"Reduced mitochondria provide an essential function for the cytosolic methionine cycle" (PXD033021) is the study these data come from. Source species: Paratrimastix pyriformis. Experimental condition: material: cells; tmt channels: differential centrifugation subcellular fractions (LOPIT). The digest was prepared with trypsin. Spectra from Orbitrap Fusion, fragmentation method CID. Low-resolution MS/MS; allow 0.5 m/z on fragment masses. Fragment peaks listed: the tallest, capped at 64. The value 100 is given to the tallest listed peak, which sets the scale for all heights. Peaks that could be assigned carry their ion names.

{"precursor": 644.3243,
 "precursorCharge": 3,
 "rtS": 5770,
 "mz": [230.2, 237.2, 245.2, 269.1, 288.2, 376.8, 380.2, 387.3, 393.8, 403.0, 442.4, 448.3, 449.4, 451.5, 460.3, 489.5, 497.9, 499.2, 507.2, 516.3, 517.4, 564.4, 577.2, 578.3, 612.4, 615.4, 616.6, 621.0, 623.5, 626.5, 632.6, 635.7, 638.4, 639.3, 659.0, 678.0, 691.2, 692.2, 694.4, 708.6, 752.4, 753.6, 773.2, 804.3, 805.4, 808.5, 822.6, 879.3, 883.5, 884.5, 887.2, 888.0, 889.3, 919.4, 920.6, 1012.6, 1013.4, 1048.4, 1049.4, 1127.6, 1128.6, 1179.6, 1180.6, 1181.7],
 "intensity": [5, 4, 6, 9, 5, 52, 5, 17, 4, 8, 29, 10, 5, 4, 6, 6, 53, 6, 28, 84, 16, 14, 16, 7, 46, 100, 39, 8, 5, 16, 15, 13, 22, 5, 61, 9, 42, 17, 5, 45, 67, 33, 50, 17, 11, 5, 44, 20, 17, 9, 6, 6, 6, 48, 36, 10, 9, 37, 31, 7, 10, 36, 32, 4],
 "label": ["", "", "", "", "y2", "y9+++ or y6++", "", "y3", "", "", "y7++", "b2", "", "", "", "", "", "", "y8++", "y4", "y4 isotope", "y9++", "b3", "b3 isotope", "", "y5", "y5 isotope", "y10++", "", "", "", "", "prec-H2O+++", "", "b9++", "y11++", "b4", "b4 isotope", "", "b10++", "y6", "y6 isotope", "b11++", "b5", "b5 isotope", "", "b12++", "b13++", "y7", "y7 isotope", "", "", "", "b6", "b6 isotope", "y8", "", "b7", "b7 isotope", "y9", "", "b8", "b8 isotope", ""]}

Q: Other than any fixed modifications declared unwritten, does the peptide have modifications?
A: Yes, this peptide has a TMT 6/10/11-plex tag on the N-terminus.

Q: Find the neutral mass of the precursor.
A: 1929.951 Da, i.e. (m/z − 1.00728) × 3.

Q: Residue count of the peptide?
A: Number of residues: 14.

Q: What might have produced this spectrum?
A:
1. (tmt)-SMENLDEMHVEVIR	99%

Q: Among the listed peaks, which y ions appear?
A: y2, y3, y4, y5, y6, y7, y8, y9, y10 and y11.